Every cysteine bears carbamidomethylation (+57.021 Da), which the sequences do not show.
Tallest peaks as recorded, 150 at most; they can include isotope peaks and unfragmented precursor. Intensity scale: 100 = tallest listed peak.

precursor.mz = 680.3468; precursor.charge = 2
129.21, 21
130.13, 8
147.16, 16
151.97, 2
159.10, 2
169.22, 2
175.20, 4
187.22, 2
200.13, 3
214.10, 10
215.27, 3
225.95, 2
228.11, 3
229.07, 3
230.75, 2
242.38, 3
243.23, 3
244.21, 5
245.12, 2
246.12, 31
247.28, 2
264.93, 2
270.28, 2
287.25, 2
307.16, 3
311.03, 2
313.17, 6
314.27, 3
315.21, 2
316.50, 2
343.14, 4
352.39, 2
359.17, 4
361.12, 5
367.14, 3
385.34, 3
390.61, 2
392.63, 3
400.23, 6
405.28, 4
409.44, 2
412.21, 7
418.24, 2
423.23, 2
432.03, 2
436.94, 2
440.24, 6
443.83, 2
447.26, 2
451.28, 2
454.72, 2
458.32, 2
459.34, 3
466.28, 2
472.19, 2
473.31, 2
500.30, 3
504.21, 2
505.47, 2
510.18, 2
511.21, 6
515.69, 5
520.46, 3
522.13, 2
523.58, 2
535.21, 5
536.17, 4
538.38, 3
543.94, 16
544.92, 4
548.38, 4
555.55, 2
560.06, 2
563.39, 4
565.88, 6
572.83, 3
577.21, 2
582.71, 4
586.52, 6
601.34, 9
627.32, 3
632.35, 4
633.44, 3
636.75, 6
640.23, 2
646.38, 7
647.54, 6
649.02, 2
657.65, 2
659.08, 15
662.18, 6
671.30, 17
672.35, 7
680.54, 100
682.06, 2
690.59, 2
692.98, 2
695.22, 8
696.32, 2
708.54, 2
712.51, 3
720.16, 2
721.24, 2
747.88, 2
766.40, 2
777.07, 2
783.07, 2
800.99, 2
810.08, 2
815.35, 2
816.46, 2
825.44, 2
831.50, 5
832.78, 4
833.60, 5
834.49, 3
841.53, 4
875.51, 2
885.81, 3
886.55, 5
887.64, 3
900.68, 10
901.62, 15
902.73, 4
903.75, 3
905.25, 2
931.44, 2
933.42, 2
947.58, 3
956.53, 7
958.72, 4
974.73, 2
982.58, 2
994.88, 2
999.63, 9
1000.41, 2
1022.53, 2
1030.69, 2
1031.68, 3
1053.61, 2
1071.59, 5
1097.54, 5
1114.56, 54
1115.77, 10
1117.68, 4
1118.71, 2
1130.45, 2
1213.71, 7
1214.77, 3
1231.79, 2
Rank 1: (+43.01)-DDQGRVTALDVK (fairly confident, 85%)
PTMs: carbamylation on the N-terminus | Formula: C55H94N18O22 | Calculated monoisotopic mass: 1358.6790 Da | Explained intensity: 31% | Backbone bonds with an ion: 9 of 11 | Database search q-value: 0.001 | Protein match: Co-chaperonin GroES (groES, B7KWC2) | Location: 49-60 | Precursor neutral mass: 1358.679 Da
Fragment ions: 129.21 y1-H2O | 147.16 y1 | 159.10 b1 | 246.12 a2 | 361.12 y3 | 543.94 y10 2+ | 601.34 y11 2+ | 646.38 y6 | 671.30 p-H2O 2+ | 815.35 b7 | 886.55 b8 | 887.64 b8 isotope | 901.62 y8 | 902.73 y8 isotope | 982.58 b9-NH3 | 999.63 b9 | 1097.54 b10-NH3 | 1114.56 b10 | 1213.71 b11 | 1214.77 b11 isotope

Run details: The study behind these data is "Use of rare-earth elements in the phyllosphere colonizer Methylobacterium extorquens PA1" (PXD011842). Origin (species): Methylorubrum extorquens PA1. The sample: strain: PA1; material: bacterial cells. Protease for the digest: trypsin. MS2 spectra: HCD, acquired on Orbitrap Fusion. Fragment masses are of low resolution, good to about 0.5 m/z.